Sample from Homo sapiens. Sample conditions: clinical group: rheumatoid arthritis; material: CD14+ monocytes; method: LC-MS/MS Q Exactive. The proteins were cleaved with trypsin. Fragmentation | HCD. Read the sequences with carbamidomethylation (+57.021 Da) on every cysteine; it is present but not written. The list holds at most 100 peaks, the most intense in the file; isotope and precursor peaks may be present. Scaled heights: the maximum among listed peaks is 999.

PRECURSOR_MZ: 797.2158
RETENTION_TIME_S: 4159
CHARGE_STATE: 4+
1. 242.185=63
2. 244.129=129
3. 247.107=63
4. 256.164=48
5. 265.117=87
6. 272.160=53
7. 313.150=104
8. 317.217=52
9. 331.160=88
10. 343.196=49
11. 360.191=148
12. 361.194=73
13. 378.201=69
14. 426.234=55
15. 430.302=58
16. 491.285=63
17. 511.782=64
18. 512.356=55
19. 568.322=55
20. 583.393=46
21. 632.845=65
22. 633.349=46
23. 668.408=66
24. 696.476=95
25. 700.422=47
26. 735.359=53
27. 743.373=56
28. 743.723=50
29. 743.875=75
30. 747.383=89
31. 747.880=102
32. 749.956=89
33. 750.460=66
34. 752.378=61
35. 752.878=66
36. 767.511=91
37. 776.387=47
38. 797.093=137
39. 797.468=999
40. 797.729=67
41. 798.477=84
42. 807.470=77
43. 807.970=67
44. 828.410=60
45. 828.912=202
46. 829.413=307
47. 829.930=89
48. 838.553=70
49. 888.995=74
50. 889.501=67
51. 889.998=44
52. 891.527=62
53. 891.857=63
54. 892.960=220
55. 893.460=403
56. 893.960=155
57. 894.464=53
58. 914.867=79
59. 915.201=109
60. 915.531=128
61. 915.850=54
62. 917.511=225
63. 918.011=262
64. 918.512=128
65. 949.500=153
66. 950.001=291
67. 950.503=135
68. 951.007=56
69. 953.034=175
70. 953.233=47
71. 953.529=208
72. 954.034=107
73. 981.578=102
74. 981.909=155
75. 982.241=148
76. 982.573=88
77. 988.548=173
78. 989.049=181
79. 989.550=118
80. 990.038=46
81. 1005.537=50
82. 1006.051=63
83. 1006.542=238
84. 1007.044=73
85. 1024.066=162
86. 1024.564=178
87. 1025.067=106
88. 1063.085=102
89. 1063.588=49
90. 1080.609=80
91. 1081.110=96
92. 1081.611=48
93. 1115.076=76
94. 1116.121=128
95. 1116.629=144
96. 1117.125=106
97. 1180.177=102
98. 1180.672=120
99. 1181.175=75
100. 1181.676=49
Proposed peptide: SGVSLAALKKALAAAGYDVEKNNSRIKLGLK - 0.99
Modifications: none
Theoretical neutral mass: 3184.8296 Da
Mass error: +1.4 ppm
Share of listed intensity explained: 46%
Observed mass: 3184.834 Da
Stretches of unproven order: S1-V3, A6-K9, E20-K27, G29-K31
Fragment annotation:
ion	m/z
y16^2 13C	918.01
y16^2	917.51
y17^2 13C	953.53
y18^2 13C	989.05
y19^2 13C	1024.56
y17^2	953.03
y18^2	988.55
y19^2	1024.07
y28^3 13C	981.91
y28^3 13C2	982.24
y21^2 13C	1116.63
b3	244.13
y16^2 13C2	918.51
y26^3 13C2	915.53
y21^2	1116.12
y22^2 13C	1180.67
y18^2 13C2	989.55
y26^3 13C	915.20
y17^2 13C2	954.03
y21^2 13C2	1117.13
y19^2 13C2	1025.07
b4-H2O	313.15
y28^3	981.58
y22^2	1180.18
y20^2 13C	1081.11
y13^2	749.96
y28^3 13C3	982.57
b4	331.16
y20^2	1080.61
y26^3	914.87
y14^2	807.47
y22^2 13C2	1181.18
y15^2	889.00
y15^2 13C	889.50
y14^2 13C	807.97
y13^2 13C	750.46
b15-NH3^2	668.41
y2-H2O	242.19
y4	430.30
b5-H2O	426.23
internal SLA	272.16
y3	317.22
y22^2 13C3	1181.68
internal SLAA	343.20
y20^2 13C2	1081.61
internal LAA	256.16
y12^2	700.42
y15^2 13C2	890.00